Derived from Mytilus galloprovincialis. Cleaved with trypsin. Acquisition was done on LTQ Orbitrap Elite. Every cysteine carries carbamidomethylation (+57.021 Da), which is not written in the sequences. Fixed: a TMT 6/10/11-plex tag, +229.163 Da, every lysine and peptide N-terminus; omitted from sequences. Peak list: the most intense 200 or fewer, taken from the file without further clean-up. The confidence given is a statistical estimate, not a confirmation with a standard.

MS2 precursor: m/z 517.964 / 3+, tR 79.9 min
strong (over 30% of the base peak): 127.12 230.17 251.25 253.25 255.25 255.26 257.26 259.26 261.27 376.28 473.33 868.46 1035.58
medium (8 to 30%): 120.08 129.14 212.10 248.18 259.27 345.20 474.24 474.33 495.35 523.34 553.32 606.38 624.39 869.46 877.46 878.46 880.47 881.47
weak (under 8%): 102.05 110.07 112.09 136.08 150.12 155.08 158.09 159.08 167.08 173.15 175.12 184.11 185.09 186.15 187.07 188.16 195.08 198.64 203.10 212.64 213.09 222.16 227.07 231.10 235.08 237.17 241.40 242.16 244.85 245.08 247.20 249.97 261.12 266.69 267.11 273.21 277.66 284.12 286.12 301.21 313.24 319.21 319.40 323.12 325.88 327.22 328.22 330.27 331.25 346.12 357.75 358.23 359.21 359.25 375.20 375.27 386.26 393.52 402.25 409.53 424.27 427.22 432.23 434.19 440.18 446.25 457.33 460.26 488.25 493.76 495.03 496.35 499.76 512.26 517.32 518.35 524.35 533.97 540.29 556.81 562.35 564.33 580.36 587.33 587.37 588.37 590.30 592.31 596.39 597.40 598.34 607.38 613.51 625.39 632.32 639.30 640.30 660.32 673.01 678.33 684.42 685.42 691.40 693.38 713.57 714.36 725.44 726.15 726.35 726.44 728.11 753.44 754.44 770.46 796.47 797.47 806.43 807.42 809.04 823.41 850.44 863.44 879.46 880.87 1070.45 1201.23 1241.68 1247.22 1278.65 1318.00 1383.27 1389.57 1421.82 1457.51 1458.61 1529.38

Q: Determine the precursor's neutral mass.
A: 1550.870 Da, from (m/z − 1.00728) × 3.

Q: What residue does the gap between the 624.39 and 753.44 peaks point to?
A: Gap of 129.05 observed, consistent with residue mass 129.04 for glutamate (E).

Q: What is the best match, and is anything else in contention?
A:
1. PPVTEDPNPK (99%)

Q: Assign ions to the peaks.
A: y1 = 376.28, y2 = 473.33, y2++ = 237.17, y3 = 587.37, y4 = 684.42, b1 = 327.22, b2 = 424.27, b3 = 523.34, b4 = 624.39, b5 = 753.44, b6 = 868.46, y1-NH3 = 359.25, b4-H2O = 606.38, a3 = 495.35, a4 = 596.39, a5 = 725.44, int TED = 346.12, int PVTEDP = 639.30, E immonium = 102.05, tag ion = 230.17, tag reporter = 127.12, tag reporter = 129.14, b1 isotope = 328.22, y2 isotope = 474.33, a3 isotope = 496.35, b3 isotope = 524.35, y3 isotope = 588.37, a4 isotope = 597.40, b4-H2O isotope = 607.38, b4 isotope = 625.39, int PVTEDP isotope = 640.30, y4 isotope = 685.42, a5 isotope = 726.44, b5 isotope = 754.44, b6 isotope = 869.46